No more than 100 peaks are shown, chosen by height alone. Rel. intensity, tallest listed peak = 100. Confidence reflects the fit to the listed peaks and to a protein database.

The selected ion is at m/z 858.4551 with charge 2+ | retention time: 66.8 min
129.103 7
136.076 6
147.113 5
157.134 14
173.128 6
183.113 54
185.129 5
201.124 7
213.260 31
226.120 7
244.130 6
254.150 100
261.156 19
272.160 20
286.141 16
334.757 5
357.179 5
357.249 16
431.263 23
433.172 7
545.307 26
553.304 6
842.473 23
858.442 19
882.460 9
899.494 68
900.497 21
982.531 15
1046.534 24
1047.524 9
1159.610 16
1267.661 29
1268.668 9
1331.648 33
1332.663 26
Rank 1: VTAIGDLM[Oxidation]GPSINGLNK
Certainty: very strong
Intensity explained: 85% | Cleavages seen: 11 of 16 | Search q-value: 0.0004 | Protein: Uncharacterized protein (DPMN_036568, A0A9D4M9N4) | Taxon: Dreissena polymorpha | Measured neutral mass: 1714.896 Da
Peak identities: b3-H2O = 254.150 | y9 = 899.494 | b2-H2O = 183.113 | y13 = 1331.648 | b13-H2O = 1267.661 | y13 iso1 = 1332.663 | y5 = 545.307 | y10 = 1046.534 | y4 = 431.263 | y8 = 842.473 | y9 iso1 = 900.497 | b3 = 272.160 | y2 = 261.156 | y11 = 1159.610 | int IGD = 286.141 | y10-CH4SO = 982.531 | int AI-CO = 157.134 | b13-H2O iso1 = 1268.668 | y9-NH3 = 882.460 | b2 = 201.124 | y1-H2O = 129.103 | a2 = 173.128 | y2-NH3 = 244.130 | int AI = 185.129 | y1 = 147.113 | int AIGD = 357.179

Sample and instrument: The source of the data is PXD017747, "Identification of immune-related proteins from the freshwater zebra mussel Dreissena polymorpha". The sample was prepared from Dreissena polymorpha. Enzymatic digestion was performed using trypsin. Instrument = Q Exactive HF.